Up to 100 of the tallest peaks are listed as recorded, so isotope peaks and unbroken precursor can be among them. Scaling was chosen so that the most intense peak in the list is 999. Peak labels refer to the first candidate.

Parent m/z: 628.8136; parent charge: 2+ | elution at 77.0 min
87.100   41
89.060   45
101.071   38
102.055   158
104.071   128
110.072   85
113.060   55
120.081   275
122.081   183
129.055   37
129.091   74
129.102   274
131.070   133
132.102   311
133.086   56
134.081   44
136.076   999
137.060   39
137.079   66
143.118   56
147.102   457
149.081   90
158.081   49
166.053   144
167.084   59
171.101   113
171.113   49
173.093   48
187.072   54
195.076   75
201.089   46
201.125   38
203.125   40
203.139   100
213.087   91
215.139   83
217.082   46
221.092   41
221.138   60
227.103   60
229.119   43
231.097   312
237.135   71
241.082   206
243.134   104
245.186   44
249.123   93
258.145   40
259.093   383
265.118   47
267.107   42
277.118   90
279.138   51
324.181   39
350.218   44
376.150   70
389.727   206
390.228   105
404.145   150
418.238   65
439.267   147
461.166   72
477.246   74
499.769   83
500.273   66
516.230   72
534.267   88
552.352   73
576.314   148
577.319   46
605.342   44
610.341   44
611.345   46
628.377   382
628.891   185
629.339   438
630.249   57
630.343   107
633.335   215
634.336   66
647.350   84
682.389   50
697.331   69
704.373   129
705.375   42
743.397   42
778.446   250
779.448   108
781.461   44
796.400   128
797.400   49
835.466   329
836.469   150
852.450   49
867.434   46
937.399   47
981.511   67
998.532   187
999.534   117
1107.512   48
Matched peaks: 132.10 (y1) | 203.14 (y2) | 439.27 (y4) | 552.35 (y5) | 778.45 (y7) | 389.73 (y7++) | 835.47 (y8) | 418.24 (y8++) | 998.53 (y9) | 499.77 (y9++) | 259.09 (b2) | 241.08 (b2-H2O) | 404.15 (b3-H2O) | 461.17 (b4-H2O) | 937.40 (b8-H2O) | 1107.51 (b10-H2O) | 102.06 (a1) | 231.10 (a2) | 143.12 (int(VA-CO)) | 171.11 (int(VA)) | 215.14 (int(EL-CO)) | 221.09 (int(YG)) | 227.10 (int(PE)) | 237.14 (int(HV)) | 243.13 (int(EL)) | 350.22 (int(LHV)) | 477.25 (int(PELH)) | 576.31 (int(PELHV)) | 647.35 (int(PELHVA)) | 110.07 (imm(H)) | 136.08 (imm(Y)) | 137.08 (imm(Y) isotope) | 390.23 (y7++ isotope) | 500.27 (y9++ isotope) | 577.32 (int(PELHV) isotope) | 779.45 (y7 isotope) | 836.47 (y8 isotope) | 999.53 (y9 isotope)
Best candidate: EEYGPELHVAL [99%]
Monoisotopic mass: 1255.6085 Da; Mass error: +3.3 ppm; Bonds covered: 7 of 10; Measured neutral mass: 1255.613 Da; Stretches of unproven order: P5-E6, H8-V9

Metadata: Derived from Homo sapiens. Experimental condition: strain: HMy2.C1R transfected with HLA-B*40:02; material: B lymphoblastoid cells; extract: HLA class I-bound peptides (W6/32 immunoaffinity, acid elution). The spectra come from peptides that were not subjected to protease digestion. The instrument was Q Exactive, and the fragmentation method was HCD.